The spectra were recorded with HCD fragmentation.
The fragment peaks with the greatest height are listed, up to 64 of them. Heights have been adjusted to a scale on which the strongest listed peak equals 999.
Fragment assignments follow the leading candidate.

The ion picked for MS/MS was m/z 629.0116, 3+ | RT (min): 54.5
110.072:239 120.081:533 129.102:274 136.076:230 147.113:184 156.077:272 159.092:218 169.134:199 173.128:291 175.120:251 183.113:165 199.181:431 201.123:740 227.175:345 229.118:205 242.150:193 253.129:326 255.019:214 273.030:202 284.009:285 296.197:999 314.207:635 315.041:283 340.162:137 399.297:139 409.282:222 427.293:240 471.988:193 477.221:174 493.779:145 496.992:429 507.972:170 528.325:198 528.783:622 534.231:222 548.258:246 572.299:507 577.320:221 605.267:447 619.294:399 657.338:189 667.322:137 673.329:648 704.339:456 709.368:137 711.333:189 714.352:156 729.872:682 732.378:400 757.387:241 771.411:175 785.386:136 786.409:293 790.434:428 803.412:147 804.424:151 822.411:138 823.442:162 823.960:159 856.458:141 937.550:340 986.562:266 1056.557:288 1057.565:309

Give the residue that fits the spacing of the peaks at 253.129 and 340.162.
The interval measures 87.033 and matches serine (S), residue mass 87.032.

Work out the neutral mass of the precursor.
That works out to 1884.013 Da: (m/z − 1.00728) × 3.

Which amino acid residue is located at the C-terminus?
H, histidine.

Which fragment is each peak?
156.077: y1 +H | 253.129: y2 +P | 340.162: y3 +S | 477.221: y4 +H | 548.258: y5 +A | 619.294: y6 +A | 732.378: y7 +L | 1056.557: y10 +PNL | 528.783: y10^2+ | 572.299: y11^2+ +S | 673.329: y13^2+ +SD | 729.872: y14^2+ +L | 786.409: y15^2+ +L | 201.123: b2 +LS | 314.207: b3 +L | 427.293: b4 +L | 183.113: b2-H2O | 296.197: b3-H2O | 409.282: b4-H2O | 173.128: a2 | 399.297: a4 | 199.181: LL-CO internal | 227.175: LL internal | 110.072: H immonium | 1057.565: y10 isotope

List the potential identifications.
LSLLLSDSPNLLAAHSPH
Conf.: very high

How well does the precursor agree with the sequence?
The calculated m/z is 629.0108, so the error is +1.3 ppm.

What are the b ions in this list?
b2, b3 and b4.